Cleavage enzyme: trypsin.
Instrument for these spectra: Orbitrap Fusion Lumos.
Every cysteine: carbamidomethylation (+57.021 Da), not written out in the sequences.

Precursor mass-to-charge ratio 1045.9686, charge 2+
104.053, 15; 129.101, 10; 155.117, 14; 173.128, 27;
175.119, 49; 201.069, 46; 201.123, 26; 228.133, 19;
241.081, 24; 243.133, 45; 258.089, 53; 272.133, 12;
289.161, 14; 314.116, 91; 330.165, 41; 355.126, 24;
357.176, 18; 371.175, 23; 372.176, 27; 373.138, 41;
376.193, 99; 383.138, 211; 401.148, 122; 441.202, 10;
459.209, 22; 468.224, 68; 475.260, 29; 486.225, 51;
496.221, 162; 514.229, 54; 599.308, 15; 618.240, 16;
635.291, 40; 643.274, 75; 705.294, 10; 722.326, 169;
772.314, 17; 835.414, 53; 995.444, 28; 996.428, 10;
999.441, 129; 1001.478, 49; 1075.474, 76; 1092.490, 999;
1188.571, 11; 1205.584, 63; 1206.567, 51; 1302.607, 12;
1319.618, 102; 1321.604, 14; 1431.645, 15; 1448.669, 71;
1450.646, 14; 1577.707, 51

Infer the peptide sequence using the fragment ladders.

The precursor is at m/z 1045.9686, its charge is 2+, and its neutral mass is 2089.923 Da.

y ladder from the C-terminus, baseline water + proton = 19.018:
y1 175.119: +156.101 = R
y2 289.161: +114.042 = N
y3 376.193: +87.032 = S
y4 475.260: +99.067 = V
y5 635.291: +160.031 = C(+57.02)
y6 722.326: +87.035 = S
y7 835.414: +113.088 = L/I
y8 995.444: +160.030 = C(+57.02)
y9 1092.490: +97.046 = P
y10 1205.584: +113.094 = L/I
y11 1319.618: +114.034 = N
y12 1448.669: +129.051 = E
y13 1577.707: +129.038 = E
Remaining mass between the last y ion and MH+: 513.22 = residues not identified by this step

Reading the b ions from the N-terminus, with a proton (1.007) as the start:
b(n) 314.116: +313.109 = residues not identified by this step
b(n) 401.148: +87.032 = S
b(n) 514.229: +113.081 = L/I
b(n) 643.274: +129.045 = E
b(n) 772.314: +129.040 = E
b(n) 999.441: +227.127 = a gap (could be A + R, or L/I + N, or Q + V, in either order)

Putting the steps together: (313.109 Da)SLEENLPCLSCVSNR. This is not a full sequence. Mass does not tell L from I, so L stands for either.

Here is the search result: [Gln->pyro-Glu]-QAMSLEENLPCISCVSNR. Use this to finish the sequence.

313.109 Da is [Gln->pyro-Glu]-QAM, whose residues add up to 313.110.
Whole peptide: calculated 2089.923 Da, measured 2089.923.

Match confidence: high
Assigned peaks:
1092.490	y9
383.138	b4-H2O
722.326	y6
496.221	b5-H2O
999.441	b9
401.148	b4
1319.618	y11
376.193	y3
314.116	b3
1075.474	y9-NH3
643.274	b6
1448.669	y12
1205.584	y10
514.229	b5
258.089	int. PC
835.414	y7
1577.707	y13
175.119	y1
243.133	int. LE
330.165	int. SLE
635.291	y5
475.260	y4
995.444	y8
372.176	int. LEE
173.128	int. SL-CO
201.123	int. SL
371.175	int. LPC
459.209	int. SLEE
228.133	int. NL
357.176	int. ENL
772.314	b7
618.240	int. PCISC
104.053	imm. M
1431.645	y12-NH3
289.161	y2
272.133	y2-NH3
705.294	y6-NH3